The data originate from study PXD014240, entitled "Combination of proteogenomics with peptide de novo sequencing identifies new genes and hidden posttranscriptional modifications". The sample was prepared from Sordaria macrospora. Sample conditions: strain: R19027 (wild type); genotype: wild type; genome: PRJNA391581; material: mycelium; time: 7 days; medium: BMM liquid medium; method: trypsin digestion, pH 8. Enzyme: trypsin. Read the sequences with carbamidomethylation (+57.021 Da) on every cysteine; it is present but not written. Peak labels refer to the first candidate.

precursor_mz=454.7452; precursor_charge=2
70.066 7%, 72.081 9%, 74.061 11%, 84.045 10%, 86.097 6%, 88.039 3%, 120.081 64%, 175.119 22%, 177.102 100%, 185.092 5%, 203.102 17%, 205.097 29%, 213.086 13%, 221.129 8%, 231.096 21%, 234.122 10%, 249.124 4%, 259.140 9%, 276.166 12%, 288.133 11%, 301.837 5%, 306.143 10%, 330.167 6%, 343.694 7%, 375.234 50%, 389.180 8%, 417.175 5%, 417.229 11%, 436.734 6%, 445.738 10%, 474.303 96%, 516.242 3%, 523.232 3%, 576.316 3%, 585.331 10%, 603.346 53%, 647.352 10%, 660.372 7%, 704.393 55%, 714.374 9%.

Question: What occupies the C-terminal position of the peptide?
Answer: R (arginine).

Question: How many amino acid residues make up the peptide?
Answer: Its length is 8 residues.

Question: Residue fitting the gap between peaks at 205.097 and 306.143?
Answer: The peaks are 101.046 apart, matching threonine (T) with residue mass 101.048.

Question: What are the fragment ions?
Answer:
- 72.081: immonium V
- 74.061: immonium T
- 84.045: immonium E-H2O
- 120.081: immonium F
- 175.119: y1
- 177.102: a2
- 203.102: internal TE-CO
- 205.097: b2
- 213.086: internal TE-H2O
- 221.129: internal FT-CO
- 231.096: internal TE
- 249.124: internal FT
- 259.140: y2-NH3
- 276.166: y2
- 288.133: b3-H2O
- 306.143: b3
- 330.167: internal TEV
- 343.694: y6-H2O++
- 375.234: y3
- 417.175: b4-H2O
- 417.229: y7-H2O++
- 445.738: prec-H2O++
- 474.303: y4
- 516.242: b5-H2O
- 585.331: y5-H2O
- 603.346: y5
- 704.393: y6

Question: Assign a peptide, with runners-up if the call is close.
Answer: GFTEVVTR
Probability correct: 99%

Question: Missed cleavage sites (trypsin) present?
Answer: No missed cleavages.

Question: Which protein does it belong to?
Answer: Importin N-terminal domain-containing protein (SMACR_02551, A0A8S8ZGY0), residues 866 to 873.

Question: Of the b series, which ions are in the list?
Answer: b2 and b3.

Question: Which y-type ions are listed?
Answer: y1, y2, y3, y4, y5 and y6.